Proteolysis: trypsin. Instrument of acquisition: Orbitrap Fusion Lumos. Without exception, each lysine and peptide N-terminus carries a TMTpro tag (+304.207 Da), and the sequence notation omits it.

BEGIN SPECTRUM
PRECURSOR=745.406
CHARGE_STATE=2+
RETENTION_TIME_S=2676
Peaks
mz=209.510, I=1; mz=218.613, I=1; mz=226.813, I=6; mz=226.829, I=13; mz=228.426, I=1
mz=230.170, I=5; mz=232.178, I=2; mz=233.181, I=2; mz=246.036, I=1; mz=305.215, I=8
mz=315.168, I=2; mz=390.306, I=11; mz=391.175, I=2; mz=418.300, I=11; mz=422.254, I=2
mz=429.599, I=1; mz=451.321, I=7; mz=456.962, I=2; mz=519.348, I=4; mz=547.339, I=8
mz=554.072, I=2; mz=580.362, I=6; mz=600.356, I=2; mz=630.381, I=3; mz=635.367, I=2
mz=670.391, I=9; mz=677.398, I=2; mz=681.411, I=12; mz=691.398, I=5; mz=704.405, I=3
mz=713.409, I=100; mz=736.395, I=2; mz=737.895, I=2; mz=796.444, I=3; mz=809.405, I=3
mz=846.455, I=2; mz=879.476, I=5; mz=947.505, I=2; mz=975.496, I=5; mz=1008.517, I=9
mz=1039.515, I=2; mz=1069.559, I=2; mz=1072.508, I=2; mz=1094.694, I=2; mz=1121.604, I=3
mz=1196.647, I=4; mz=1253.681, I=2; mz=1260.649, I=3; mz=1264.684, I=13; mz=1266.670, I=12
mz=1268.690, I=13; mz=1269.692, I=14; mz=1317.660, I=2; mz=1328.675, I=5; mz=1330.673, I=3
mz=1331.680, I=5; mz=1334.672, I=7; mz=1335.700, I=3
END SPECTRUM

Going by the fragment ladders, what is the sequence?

The 2+ precursor at m/z 745.406 corresponds to a neutral mass of 1488.797 Da.

Starting from water plus a proton (19.018), the y series reads from the C-terminus:
y1 451.321: +432.303 = K(+304.21)
y2 580.362: +129.041 = E
y3 681.411: +101.049 = T
y4 796.444: +115.033 = D
y6 1072.508: +276.064 = possibly E + M(+15.99)
Subtract the last y ion from the whole peptide (MH+): 417.30 = L/I with the terminal +304.21

The b ions, taken from the N-terminus, build up from a proton (1.007):
b1 418.300: +417.293 = L/I with the terminal +304.21
b2 547.339: +129.039 = E
b4 809.405: +262.066 = possibly D + M(+15.99), or M + M
Subtract the last b ion from the whole peptide (MH+, less water): 662.39 = a gap that this step does not resolve

Between the cleavages of b 547.339 and y 796.444, by the precursor mass: 147.03 = M(+15.99)

Peptide matched to the spectrum: IEM[Oxidation]DTEK, computed mass 1488.799 Da. The ladders do not distinguish L from I.

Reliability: 99%
Peak annotations: 305.215 (tag ion) | 390.306 (a1) | 418.300 (b1) | 451.321 (y1) | 519.348 (a2) | 547.339 (b2) | 580.362 (y2) | 630.381 (b3-CH4SO) | 681.411 (y3) | 713.409 (precursor-CH4SO(2+)) | 736.395 (precursor-H2O(2+)) | 796.444 (y4) | 809.405 (b4) | 846.455 (b5-CH4SO) | 879.476 (y5-CH4SO) | 975.496 (b6-CH4SO) | 1008.517 (y6-CH4SO) | 1072.508 (y6)